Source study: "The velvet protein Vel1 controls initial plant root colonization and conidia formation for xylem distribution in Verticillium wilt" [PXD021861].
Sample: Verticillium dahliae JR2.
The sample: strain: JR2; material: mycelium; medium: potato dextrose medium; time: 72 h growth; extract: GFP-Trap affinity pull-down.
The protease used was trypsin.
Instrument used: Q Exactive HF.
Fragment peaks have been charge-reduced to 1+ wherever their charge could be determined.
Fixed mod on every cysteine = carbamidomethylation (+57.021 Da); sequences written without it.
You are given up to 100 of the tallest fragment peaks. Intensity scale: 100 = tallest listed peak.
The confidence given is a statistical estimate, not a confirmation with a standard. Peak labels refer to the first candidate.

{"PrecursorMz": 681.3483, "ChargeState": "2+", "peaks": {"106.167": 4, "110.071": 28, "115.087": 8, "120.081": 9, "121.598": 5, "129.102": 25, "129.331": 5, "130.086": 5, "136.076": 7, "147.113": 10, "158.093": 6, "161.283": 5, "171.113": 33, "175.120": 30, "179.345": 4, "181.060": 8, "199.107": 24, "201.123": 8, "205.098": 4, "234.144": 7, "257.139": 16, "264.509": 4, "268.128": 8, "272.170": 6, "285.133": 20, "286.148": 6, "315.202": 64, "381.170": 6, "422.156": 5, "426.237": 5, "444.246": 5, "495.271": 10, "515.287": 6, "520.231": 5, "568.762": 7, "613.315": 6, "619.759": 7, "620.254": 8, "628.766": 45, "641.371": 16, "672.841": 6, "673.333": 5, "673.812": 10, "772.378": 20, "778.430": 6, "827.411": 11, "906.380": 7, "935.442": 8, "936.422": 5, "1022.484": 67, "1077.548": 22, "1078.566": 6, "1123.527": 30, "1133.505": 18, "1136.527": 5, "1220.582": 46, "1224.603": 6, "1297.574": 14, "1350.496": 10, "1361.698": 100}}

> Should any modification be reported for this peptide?
No, there is none to report.

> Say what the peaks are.
175.120 -> y1 +R, 272.170 -> y2 +P, 641.371 -> y6, 778.430 -> y7 +H, 1077.548 -> y10 +NNA, 1224.603 -> y11 +F, 285.133 -> b2 +HF, 158.093 -> y1-NH3, 381.170 -> b3-H2O, 257.139 -> a2, 672.841 -> precursor-NH3++, 110.071 -> H immonium, 120.081 -> F immonium

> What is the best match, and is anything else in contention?
HFNNAHGVNVPR (high, 90%)

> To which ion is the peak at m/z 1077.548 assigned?
The peak at m/z 1077.548 belongs to y10, i.e. the last 10 residues (NNAHGVNVPR), charge 1+.

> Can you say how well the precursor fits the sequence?
The calculated m/z is 681.3447, so the error is +5.3 ppm.

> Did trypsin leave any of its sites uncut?
None.

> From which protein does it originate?
UTP--glucose-1-phosphate uridylyltransferase (VDGE_03025, A0A444RQJ9), residues 466 to 477 (shared; other genes: 1).